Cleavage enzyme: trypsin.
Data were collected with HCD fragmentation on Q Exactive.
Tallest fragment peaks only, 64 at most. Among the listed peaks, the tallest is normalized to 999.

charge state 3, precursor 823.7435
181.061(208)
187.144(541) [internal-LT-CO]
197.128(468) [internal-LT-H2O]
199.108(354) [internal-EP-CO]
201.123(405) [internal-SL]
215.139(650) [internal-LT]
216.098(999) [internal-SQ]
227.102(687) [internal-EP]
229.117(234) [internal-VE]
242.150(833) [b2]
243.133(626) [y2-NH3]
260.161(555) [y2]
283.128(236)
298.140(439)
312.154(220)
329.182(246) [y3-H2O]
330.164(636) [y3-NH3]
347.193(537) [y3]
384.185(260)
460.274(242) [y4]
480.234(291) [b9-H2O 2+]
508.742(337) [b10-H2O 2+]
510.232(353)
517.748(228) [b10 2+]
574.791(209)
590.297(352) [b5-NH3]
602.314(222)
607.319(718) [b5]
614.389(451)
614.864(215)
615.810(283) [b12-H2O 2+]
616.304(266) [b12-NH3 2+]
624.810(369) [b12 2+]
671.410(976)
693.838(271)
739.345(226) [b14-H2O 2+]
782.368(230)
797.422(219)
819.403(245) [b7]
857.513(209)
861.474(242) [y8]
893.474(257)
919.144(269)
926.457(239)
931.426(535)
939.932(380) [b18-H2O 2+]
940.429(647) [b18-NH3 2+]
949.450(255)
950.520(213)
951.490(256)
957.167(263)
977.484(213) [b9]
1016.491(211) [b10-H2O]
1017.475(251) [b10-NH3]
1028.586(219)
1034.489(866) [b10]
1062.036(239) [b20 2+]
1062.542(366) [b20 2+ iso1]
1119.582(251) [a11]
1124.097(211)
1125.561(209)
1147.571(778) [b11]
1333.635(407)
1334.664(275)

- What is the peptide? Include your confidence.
  QLHVEPDGTGLTC[Carbamidomethyl]SLSNSILSQL (90%)

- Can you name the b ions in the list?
  b2, b5, b7, b9, b10, b11, b12 and b20.

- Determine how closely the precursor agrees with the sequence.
  Taking 823.7478 as the calculated m/z, the error equals -5.3 ppm.